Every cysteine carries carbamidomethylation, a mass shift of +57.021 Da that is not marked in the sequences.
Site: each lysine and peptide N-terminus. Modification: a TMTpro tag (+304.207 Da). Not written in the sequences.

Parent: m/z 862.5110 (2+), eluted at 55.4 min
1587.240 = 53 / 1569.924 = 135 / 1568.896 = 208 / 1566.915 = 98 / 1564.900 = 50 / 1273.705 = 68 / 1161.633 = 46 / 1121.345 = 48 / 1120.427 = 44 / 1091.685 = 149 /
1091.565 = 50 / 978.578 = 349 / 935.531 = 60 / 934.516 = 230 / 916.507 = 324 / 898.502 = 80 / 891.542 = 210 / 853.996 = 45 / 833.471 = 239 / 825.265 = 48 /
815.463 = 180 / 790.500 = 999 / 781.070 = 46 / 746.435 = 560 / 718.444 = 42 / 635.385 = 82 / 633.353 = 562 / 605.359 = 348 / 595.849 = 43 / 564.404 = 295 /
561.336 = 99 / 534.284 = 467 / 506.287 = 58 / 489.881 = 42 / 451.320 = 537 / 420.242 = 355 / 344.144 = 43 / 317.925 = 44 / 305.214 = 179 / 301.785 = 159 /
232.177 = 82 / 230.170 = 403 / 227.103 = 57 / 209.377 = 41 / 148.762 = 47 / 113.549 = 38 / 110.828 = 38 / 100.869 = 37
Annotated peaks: {"y1": 451.320, "y2": 564.404, "y4": 790.500, "y5": 891.542, "y6": 978.578, "b1": 420.242, "b2": 534.284, "b3": 633.353, "b4": 746.435, "b5": 833.471, "b6": 934.516, "b9": 1273.705, "b5-H2O": 815.463, "b6-H2O": 916.507, "a2": 506.287, "a3": 605.359, "a4": 718.444, "prec-NH3++": 853.996, "int PE": 227.103, "intact tag": 305.214}
Assignment: DNVISTPEIK
Reliability: 99%
PTMs: only the fixed ones
Elemental formula: C64[13C]14H132N14[15N]4O24
Explained intensity: 73%
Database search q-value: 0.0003
Neutral mass: 1723.007 Da
Stretches of unproven order: P7-E8

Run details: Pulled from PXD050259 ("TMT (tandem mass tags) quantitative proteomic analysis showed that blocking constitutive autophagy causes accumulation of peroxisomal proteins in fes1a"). The analysed material came from Arabidopsis thaliana. Recorded for this sample: material: seedlings; medium: MS solid medium. enzyme=trypsin. Acquisition: HCD on Q Exactive HF.